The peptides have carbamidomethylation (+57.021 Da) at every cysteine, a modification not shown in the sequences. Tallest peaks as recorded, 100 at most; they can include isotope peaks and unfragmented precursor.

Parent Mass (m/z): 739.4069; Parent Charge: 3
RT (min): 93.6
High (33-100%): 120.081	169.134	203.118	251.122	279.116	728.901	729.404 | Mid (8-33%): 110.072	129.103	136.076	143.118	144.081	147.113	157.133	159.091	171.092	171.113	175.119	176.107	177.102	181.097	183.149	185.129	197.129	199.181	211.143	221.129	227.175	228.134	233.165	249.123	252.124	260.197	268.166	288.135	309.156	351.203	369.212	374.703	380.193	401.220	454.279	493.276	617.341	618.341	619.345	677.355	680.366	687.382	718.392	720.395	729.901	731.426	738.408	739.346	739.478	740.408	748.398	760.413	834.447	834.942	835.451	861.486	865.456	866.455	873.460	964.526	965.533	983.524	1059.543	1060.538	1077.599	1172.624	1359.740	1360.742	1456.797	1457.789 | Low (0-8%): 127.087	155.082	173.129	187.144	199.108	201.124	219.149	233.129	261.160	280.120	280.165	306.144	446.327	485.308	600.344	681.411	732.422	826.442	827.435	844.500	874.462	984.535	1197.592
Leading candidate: FMLPVATPPNAIVFTYGHLK
Estimated confidence: confident, 99%
PTMs: none; Molecular formula: C107H162N24O25S; Calculated monoisotopic mass: 2215.1864 Da; Mass error: +5.6 ppm; Explained intensity: 46%; Protein: Na(+)/citrate cotransporter (SLC13A5, Q86YT5); Organism: Homo sapiens; Neutral mass: 2215.199 Da; Order not shown by the fragments: F1-M2, L3-T7, P9-I12, G17-H18
Marked peaks: 110.07 [Imm-H], 120.08 [Imm-F], 129.10 [y1-H2O], 136.08 [Imm-Y], 147.11 [y1], 251.12 [a2], 252.12 [a2 M+1], 260.20 [y2], 268.17 [internal-PVA], 279.12 [b2], 280.12 [b2 M+1], 309.16 [internal-PPN], 369.21 [internal-PVAT], 380.19 [internal-PPNA], 454.28 [y4], 493.28 [internal-PPNAI], 617.34 [y5], 718.39 [y6], 720.40 [y13-NH3^2+], 728.90 [y13^2+], 729.40 [y13^2+ M+1], 729.90 [y13^2+ M+2], 760.41 [b7], 865.46 [y7], 866.46 [y7 M+1], 964.53 [y8], 965.53 [y8 M+1], 1359.74 [y12], 1360.74 [y12 M+1], 1456.80 [y13], 1457.79 [y13 M+1]

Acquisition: Species of origin: Homo sapiens. Recorded for this sample: material: liver tissue; method: LC-MS/MS, Q Exactive HF. The fragments were produced by HCD.